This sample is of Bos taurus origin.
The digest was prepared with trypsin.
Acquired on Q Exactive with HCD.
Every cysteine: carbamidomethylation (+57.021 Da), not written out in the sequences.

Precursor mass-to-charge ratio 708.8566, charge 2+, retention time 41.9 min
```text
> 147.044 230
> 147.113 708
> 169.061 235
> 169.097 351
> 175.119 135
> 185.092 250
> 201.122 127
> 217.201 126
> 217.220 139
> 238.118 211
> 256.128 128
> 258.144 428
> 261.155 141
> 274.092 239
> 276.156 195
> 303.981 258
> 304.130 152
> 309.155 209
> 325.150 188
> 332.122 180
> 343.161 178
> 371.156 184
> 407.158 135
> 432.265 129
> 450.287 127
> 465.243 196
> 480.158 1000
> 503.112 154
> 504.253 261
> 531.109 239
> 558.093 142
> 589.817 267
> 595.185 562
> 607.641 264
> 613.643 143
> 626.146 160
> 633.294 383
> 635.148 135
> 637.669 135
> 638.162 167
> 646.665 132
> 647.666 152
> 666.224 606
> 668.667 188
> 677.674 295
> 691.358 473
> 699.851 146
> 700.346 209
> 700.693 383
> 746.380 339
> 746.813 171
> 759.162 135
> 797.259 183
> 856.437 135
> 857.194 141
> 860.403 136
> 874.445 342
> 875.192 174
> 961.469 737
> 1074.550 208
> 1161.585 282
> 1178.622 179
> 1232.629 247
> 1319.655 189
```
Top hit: PSASLSQLESQNR 0.99
Elemental formula: C57H97N19O23
Error: -1.3 ppm
Matched intensity: 28%
Bonds covered: 10 of 12
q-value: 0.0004
Protein: Cingulin (CGN, F1MYN2)
Location: 1049-1061
Organism: Bos taurus
Neutral mass: 1415.699 Da
Peak labels: {"y1": 175.119, "b2": 185.092, "b3-H2O": 238.118, "b3": 256.128, "b4-H2O": 325.150, "b4": 343.161, "y4": 504.253, "y5": 633.294, "prec-H2O++": 699.851, "prec-NH3++": 700.346, "y6": 746.380, "y7": 874.445, "y8": 961.469, "y9": 1074.550, "y10": 1161.585, "y11": 1232.629, "y12": 1319.655}